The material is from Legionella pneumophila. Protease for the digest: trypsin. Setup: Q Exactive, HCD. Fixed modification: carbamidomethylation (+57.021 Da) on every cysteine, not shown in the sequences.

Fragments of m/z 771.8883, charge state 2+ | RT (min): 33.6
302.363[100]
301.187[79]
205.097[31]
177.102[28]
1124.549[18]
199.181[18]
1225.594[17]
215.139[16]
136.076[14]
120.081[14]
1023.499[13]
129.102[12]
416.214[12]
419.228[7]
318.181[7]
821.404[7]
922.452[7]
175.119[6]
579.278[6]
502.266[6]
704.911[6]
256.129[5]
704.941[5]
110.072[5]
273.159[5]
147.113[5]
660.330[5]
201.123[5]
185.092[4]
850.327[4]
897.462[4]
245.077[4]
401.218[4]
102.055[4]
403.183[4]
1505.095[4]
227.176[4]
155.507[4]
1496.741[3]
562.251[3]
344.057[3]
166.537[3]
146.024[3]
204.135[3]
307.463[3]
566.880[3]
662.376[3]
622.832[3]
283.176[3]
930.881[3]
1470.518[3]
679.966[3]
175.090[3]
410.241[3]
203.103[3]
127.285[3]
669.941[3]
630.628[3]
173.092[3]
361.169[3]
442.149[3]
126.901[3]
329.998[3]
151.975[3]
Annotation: {"301.187": "y3", "205.097": "b2", "177.102": "a2", "1124.549": "y10", "1225.594": "y11", "215.139": "internal IT", "136.076": "imm(Y)", "120.081": "imm(F)", "1023.499": "y9", "129.102": "y1-H2O", "416.214": "y4", "419.228": "b4", "318.181": "b3", "821.404": "y7", "922.452": "y8", "579.278": "y5", "502.266": "b5-H2O", "147.113": "y1", "185.092": "internal TT-H2O", "401.218": "b4-H2O", "102.055": "imm(E)", "562.251": "y5-NH3", "204.135": "y2", "283.176": "y3-H2O", "203.103": "internal TT"}
Suggested sequence: GFITTTTEIYDPGK
Chance of being right: 99%
Calculated monoisotopic mass: 1541.7613 Da
Share of listed intensity explained: 56%
Cleavages seen: 11 of 13
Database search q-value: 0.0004
Precursor neutral mass: 1541.762 Da